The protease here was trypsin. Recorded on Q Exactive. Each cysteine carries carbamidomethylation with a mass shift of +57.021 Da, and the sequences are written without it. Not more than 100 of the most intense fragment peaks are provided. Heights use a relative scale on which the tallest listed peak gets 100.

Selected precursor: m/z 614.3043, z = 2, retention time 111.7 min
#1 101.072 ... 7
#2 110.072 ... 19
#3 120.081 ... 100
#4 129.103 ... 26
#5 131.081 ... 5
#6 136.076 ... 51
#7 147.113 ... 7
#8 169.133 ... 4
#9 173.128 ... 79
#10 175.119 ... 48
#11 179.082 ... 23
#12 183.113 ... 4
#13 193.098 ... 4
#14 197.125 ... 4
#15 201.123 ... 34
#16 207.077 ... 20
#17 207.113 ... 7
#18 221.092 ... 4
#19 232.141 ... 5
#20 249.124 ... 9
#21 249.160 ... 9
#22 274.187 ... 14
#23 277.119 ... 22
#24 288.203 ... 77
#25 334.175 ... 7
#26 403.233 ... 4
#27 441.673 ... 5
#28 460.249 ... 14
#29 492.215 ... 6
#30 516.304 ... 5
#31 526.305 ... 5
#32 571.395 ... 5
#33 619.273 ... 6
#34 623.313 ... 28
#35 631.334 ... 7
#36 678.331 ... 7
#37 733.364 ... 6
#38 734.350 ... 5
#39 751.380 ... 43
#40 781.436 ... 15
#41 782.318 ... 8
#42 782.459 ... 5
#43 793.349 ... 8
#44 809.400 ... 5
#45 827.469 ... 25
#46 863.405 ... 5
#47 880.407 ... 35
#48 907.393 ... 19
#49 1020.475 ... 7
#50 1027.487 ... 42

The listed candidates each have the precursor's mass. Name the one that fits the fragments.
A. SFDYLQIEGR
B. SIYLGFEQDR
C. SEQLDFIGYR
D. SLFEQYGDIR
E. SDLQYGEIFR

D, which is SLFEQYGDIR. b and y ions that find a matching peak: 2 for A, 3 for B, 1 for C, 9 for D and 2 for E.

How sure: 99%
Annotation: 101.072: immonium Q, 120.081: immonium F, 136.076: immonium Y, 173.128: a2, 175.119: y1, 183.113: b2-H2O, 193.098: internal YG-CO, 201.123: b2, 221.092: internal YG, 249.124: internal FE-CO, 277.119: internal FE, 288.203: y2, 403.233: y3, 460.249: y4, 623.313: y5, 733.364: y6-H2O, 734.350: y6-NH3, 751.380: y6, 863.405: y7-NH3, 880.407: y7, 1027.487: y8